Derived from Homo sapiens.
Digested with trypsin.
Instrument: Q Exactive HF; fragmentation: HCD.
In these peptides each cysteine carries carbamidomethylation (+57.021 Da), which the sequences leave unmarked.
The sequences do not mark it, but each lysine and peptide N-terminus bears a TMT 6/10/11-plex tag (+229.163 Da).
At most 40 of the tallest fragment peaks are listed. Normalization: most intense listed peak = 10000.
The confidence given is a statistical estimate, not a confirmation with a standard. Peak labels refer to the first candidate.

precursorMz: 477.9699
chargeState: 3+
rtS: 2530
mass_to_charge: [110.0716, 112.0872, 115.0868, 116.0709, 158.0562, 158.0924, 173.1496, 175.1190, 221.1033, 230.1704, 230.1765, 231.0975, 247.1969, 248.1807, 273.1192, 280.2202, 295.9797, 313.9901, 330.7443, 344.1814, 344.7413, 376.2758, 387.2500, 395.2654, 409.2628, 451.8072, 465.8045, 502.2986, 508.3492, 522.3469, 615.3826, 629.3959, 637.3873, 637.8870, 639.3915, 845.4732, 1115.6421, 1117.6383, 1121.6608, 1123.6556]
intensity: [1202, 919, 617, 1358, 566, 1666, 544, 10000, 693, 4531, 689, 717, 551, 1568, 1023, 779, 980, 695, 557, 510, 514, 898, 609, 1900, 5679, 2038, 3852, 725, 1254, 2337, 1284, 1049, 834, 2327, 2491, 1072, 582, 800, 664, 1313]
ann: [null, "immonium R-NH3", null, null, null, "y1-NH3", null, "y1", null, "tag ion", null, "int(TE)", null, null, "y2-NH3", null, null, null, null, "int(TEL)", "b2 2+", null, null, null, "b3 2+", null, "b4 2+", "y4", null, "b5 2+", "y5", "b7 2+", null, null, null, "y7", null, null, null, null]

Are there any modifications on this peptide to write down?
Modifications to report: none.

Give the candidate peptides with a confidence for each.
KTELLVDR, 99%